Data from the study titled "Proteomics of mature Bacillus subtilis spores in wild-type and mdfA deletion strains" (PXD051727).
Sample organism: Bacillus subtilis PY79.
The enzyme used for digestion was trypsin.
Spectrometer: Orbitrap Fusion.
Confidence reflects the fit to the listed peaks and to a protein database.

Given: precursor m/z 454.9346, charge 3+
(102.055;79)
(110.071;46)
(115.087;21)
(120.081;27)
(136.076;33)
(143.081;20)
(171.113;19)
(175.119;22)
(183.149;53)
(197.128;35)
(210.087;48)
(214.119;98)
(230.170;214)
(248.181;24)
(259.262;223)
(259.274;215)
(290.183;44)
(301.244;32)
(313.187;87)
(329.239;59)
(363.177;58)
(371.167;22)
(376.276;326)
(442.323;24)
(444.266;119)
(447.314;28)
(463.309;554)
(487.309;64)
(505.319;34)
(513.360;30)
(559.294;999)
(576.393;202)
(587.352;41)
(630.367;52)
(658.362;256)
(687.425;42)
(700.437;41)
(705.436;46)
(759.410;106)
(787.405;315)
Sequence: [TMT6plex]-VDDVELSK[TMT6plex]
Estimated confidence: very high
Modifications: a TMT 6/10/11-plex tag on the N-terminus and a TMT 6/10/11-plex tag on K8; Calculated monoisotopic mass: 1361.7808 Da; Error: +0.9 ppm; Intensity explained: 71%; From protein: ATP-dependent Clp protease ATP-binding subunit ClpX (clpX, P50866); Location: 102-109; Precursor neutral mass: 1361.782 Da
Ion assignments:
m/z 559.294: b3+
m/z 463.309: y2+
m/z 376.276: y1+
m/z 787.405: b5+
m/z 658.362: b4+
m/z 230.170: intact tag
m/z 576.393: y3+
m/z 444.266: b2+
m/z 759.410: a5+
m/z 102.055: immonium E
m/z 329.239: b1+
m/z 630.367: a4+
m/z 705.436: y4+
m/z 687.425: y4-H2O+
m/z 301.244: a1+